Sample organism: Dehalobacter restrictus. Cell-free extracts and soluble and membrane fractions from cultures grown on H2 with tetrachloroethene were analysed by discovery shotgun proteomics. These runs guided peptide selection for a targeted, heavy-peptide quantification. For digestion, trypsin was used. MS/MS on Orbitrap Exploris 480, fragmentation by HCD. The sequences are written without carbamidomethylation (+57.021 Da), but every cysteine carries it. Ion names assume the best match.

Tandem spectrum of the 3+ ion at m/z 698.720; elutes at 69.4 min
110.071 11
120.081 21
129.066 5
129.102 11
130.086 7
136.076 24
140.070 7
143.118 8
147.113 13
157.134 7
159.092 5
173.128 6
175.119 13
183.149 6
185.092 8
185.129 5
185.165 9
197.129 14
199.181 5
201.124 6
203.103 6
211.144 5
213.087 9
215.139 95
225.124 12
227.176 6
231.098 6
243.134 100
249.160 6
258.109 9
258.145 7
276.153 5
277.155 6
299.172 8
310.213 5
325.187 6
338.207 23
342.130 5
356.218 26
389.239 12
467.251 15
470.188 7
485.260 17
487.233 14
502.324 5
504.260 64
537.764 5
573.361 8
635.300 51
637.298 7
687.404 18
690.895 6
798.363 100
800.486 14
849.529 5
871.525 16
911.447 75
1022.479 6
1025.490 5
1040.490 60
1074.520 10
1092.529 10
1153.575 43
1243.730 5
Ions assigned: 147.113: y(1); 276.153: y(2); 389.239: y(3); 502.324: y(4); 573.361: y(5); 687.404: y(6); 800.486: y(7); 871.525: y(8); 1243.730: y(12); 690.895: y(13)^2; 231.098: b(2); 129.102: y(1)-H2O; 130.086: y(1)-NH3; 258.145: y(2)-H2O; 213.087: b(2)-H2O; 342.130: b(3)-H2O; 470.188: b(4)-H2O; 1092.529: b(10)-H2O; 203.103: a(2); 110.071: H immonium
Peptide call: ETEQIIHGTTLALNALLEK
P(correct): 90%
Competing matches: -
PTMs: none | Chemical formula: C92H156N24O31 | Share of listed intensity explained: 16% | Bonds covered: 11 of 18 | Source protein: Hydantoinase/oxoprolinase family protein (GQ588_10245, A0A857DLH8) | Protein positions: 65-83 | Taxon: Dehalobacter restrictus | Measured neutral mass: 2093.138 Da | Order not fixed by the main ion series: E1-T2, E3-I6, G8-L11